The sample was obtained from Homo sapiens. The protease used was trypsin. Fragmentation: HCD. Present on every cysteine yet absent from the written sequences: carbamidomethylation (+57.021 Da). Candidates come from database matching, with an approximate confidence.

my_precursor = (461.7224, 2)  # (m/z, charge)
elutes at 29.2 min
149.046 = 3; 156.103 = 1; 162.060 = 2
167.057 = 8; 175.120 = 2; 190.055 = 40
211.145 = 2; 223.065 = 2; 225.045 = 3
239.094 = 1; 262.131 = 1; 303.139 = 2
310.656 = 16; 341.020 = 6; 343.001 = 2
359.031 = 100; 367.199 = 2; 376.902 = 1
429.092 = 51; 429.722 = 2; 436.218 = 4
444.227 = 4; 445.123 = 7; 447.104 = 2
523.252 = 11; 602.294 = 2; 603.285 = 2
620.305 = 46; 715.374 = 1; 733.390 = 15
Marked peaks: 175.120: y1+, 436.218: y4+, 523.252: y5+, 262.131: y5++, 620.305: y6+, 310.656: y6++, 733.390: y7+, 367.199: y7++, 190.055: b1+, 303.139: b2+, 602.294: y6-H2O+, 715.374: y7-H2O+, 162.060: a1+, 429.722: p-CH4SO++, 211.145: int. LP
Top candidate: [Acetyl]-M[Oxidation]LPSSSSR, very high
Error: +8.3 ppm